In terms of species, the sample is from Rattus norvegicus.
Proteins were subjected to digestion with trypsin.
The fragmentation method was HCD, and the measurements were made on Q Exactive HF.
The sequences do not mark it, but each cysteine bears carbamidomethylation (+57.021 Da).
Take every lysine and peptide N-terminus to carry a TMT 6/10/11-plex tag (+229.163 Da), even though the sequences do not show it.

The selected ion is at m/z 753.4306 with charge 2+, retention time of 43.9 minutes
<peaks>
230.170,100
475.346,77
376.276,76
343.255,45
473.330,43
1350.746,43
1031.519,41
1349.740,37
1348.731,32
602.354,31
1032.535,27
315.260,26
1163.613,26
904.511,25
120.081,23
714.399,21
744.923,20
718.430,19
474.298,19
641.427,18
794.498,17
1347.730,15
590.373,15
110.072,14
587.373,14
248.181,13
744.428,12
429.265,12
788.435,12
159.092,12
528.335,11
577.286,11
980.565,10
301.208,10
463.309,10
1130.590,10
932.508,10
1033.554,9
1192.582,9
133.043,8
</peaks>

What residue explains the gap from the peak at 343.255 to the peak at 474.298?
The gap amounts to 131.043; the matching residue is methionine (M) at residue mass 131.040.

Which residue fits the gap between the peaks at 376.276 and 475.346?
The match is valine (V): gap 99.070, residue mass 99.068.

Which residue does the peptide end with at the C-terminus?
K, lysine.

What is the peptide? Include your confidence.
IMQWQDVK
Posterior probability: 0.99

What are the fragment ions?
{"376.276": "y1", "475.346": "y2", "590.373": "y3", "718.430": "y4", "904.511": "y5", "1163.613": "y7", "343.255": "b1", "474.298": "b2", "602.354": "b3", "788.435": "b4", "1031.519": "b6", "1130.590": "b7", "315.260": "a1", "744.428": "prec-18^2+", "744.923": "prec-17^2+", "159.092": "imm(W)", "230.170": "tag ion"}

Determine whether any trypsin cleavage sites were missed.
No, none.